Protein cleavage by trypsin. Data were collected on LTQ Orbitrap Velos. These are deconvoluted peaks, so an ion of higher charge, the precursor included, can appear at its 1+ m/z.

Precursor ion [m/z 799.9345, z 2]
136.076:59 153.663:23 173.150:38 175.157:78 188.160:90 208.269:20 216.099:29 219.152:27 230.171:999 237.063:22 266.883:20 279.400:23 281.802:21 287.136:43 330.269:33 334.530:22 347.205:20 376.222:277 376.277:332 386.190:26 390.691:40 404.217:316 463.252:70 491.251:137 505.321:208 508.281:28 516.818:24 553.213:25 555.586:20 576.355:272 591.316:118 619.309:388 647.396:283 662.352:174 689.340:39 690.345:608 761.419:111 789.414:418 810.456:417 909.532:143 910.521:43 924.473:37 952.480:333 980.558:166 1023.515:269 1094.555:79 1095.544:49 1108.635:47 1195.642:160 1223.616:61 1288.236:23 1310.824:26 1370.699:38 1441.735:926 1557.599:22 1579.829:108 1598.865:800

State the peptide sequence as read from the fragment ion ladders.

At charge 2+, a precursor m/z of 799.9345 gives a neutral mass of 1597.854 Da.

y ladder (C-terminus first), start = water + proton (19.018):
y1 376.277: +357.259 = K(+229.16)
y2 505.321: +129.044 = E
y3 576.355: +71.034 = A
y4 647.396: +71.041 = A
y5 810.456: +163.060 = Y
y6 909.532: +99.076 = V
y7 980.558: +71.026 = A
y8 1108.635: +128.077 = Q
Last y -> MH+ (whole peptide): 490.23 = a gap consistent with C(+71.04) + S, or M(+15.99) + N, after taking off the terminal +229.16

b series, N-terminal residue first, counted from a proton (1.007):
b1 404.217: +403.210 = C(+71.04) with the terminal +229.16
b2 491.251: +87.034 = S
b3 619.309: +128.058 = Q
b4 690.345: +71.036 = A
b5 789.414: +99.069 = V
b6 952.480: +163.066 = Y
b7 1023.515: +71.035 = A
b8 1094.555: +71.040 = A
Last b ion to whole peptide (MH+, less water): 486.30 = a gap consistent with E + K(+229.16)

Peptide matched to the spectrum: [+229.1629]-C[+71.0371]SQAVYAAEK[+229.1629], computed mass 1597.854 Da.

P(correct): 0.99
Annotation:
- 376.277: y1
- 505.321: y2
- 576.355: y3
- 647.396: y4
- 810.456: y5
- 909.532: y6
- 980.558: y7
- 1108.635: y8
- 1195.642: y9
- 404.217: b1
- 491.251: b2
- 619.309: b3
- 690.345: b4
- 789.414: b5
- 952.480: b6
- 1023.515: b7
- 1094.555: b8
- 376.222: a1
- 463.252: a2
- 591.316: a3
- 662.352: a4
- 761.419: a5
- 1598.865: p
- 216.099: int(SQ)
- 287.136: int(SQA)
- 136.076: immonium Y
- 230.171: tag ion